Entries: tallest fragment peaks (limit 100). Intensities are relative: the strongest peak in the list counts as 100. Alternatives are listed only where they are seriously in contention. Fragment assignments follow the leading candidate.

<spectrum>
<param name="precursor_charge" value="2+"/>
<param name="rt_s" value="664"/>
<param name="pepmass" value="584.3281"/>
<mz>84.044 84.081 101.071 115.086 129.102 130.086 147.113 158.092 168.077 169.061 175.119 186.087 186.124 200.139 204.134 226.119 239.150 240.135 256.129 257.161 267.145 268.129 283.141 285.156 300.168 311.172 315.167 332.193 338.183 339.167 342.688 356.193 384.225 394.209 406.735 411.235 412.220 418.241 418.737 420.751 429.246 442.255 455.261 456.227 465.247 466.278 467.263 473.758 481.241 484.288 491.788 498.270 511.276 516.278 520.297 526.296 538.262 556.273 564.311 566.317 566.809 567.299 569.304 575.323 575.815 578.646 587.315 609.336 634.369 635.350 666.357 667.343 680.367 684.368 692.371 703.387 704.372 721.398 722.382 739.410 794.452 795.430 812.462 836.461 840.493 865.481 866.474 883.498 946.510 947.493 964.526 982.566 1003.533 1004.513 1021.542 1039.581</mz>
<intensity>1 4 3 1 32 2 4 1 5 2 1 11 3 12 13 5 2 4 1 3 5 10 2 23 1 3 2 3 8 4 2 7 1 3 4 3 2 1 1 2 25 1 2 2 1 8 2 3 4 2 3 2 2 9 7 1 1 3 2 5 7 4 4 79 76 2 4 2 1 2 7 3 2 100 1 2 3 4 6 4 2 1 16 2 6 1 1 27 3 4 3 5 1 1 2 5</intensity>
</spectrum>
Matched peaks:
* 147.11 = y1
* 204.13 = y2
* 332.19 = y3
* 429.25 = y4
* 516.28 = y5
* 587.32 = y6
* 684.37 = y7
* 342.69 = y7++
* 812.46 = y8
* 406.74 = y8++
* 883.50 = y9
* 442.26 = y9++
* 982.57 = y10
* 491.79 = y10++
* 1039.58 = y11
* 520.30 = y11++
* 186.09 = b2
* 285.16 = b3
* 356.19 = b4
* 484.29 = b5
* 739.41 = b8
* 836.46 = b9
* 418.74 = b9++
* 964.53 = b10
* 1021.54 = b11
* 511.28 = b11++
* 129.10 = y1-H2O
* 130.09 = y1-NH3
* 186.12 = y2-H2O
* 315.17 = y3-NH3
* 411.24 = y4-H2O
* 412.22 = y4-NH3
* 498.27 = y5-H2O
* 569.30 = y6-H2O
* 666.36 = y7-H2O
* 667.34 = y7-NH3
* 794.45 = y8-H2O
* 795.43 = y8-NH3
* 865.48 = y9-H2O
* 866.47 = y9-NH3
* 168.08 = b2-H2O
* 169.06 = b2-NH3
* 267.15 = b3-H2O
* 268.13 = b3-NH3
* 338.18 = b4-H2O
* 339.17 = b4-NH3
* 466.28 = b5-H2O
* 467.26 = b5-NH3
* 564.31 = b6-NH3
* 634.37 = b7-H2O
* 635.35 = b7-NH3
* 721.40 = b8-H2O
* 722.38 = b8-NH3
* 946.51 = b10-H2O
* 947.49 = b10-NH3
* 473.76 = b10-H2O++
* 1003.53 = b11-H2O
* 1004.51 = b11-NH3
* 101.07 = a1
* 158.09 = a2
* 257.16 = a3
* 575.32 = precursor-H2O++
* 575.82 = precursor-NH3++
* 200.14 = int AK
* 226.12 = int PQ
* 256.13 = int PAS
* 283.14 = int PQG
* 384.23 = int KPAS
* 481.24 = int PASPQ
* 538.26 = int PASPQG
* 84.04 = imm. Q-NH3
* 84.08 = imm. K-NH3
Peptide candidates:
1. QGVAKPASPQGK [99%]
Modified residues: none
Chemical formula: C50H86N16O16
Intensity explained: 91%
Source protein: Transporter, major facilitator family protein (TGME49_320020, A0A125YJT1)
Location: 57-68
Species: Toxoplasma gondii
Precursor neutral mass: 1166.642 Da
Stretches of unproven order: none

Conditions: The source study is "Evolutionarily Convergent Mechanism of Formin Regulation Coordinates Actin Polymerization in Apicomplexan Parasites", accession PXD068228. The sample under study is from Toxoplasma gondii ME49. Experimental condition: strain: ME49; extract: in-gel tryptic digest. Proteolytic enzyme: trypsin. The mass spectrometer was Orbitrap Eclipse.